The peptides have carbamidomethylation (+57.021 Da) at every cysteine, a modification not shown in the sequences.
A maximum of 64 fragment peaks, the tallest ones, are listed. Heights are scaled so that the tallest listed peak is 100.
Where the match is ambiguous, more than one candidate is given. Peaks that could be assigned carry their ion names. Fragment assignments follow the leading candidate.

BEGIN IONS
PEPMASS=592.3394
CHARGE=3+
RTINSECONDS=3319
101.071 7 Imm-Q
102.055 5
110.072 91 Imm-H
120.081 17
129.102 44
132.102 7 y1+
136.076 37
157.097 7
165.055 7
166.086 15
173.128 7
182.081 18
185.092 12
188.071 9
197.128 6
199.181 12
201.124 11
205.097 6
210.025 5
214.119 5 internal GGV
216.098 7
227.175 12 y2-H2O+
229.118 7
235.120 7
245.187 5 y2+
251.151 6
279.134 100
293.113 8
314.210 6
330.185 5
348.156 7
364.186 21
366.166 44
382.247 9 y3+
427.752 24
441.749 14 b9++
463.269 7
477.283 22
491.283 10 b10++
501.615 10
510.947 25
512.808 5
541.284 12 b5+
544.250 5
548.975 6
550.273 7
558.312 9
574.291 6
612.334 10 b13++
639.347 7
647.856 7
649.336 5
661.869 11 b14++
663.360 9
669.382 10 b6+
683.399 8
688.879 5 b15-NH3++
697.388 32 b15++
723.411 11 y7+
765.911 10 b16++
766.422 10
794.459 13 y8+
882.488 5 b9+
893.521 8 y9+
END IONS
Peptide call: AQRNAKGGVVAGNVAHIL (confident, 99%)
Elemental formula: C76H131N27O22
Calculated monoisotopic mass: 1773.9962 Da
Intensity explained: 32%
Cleavages seen: 10 of 17
Protein: Superkiller complex protein 3 (SKIC3, Q6PGP7)
Protein positions: 1207-1224
Organism: Homo sapiens
Precursor neutral mass: 1773.996 Da
Residues whose order the peaks leave open: A1-A5, G7-V9, G12-N13

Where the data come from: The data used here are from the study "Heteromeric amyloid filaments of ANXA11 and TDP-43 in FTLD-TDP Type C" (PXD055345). The sample material stems from Homo sapiens. The sample: material: prefrontal cortex, sarkosyl-insoluble filament extract; clinical group: FTLD-TDP type C; extract: sarkosyl-insoluble, chymotrypsin digest; fraction: 1. Digestion of the proteins employed chymotrypsin. Mass spectrometer: Q Exactive Plus. Fragmentation method: HCD.